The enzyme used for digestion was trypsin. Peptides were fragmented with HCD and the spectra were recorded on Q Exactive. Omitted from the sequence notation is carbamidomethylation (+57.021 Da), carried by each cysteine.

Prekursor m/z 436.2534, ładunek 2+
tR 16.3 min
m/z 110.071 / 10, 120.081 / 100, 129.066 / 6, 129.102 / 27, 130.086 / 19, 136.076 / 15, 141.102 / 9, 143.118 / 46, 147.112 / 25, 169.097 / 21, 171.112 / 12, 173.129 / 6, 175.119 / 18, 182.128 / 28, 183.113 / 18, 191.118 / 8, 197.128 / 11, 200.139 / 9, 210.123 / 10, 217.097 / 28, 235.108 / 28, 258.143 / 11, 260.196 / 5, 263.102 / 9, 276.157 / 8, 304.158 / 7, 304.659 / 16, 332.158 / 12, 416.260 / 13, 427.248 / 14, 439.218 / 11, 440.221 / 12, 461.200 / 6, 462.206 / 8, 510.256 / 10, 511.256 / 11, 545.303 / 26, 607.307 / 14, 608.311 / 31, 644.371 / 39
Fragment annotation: 175.12 y1, 200.14 a2, 210.12 b2-H2O, 416.26 y3, 427.25 precursor-H2O^2, 439.22 b4-NH3, 545.30 y4, 644.37 y5
Candidates, best first:
1. QVVEQLR	confident, 99%
PTMs: none; Molecular formula: C37H66N12O12; Calculated monoisotopic mass: 870.4923 Da; Share of listed intensity explained: 20%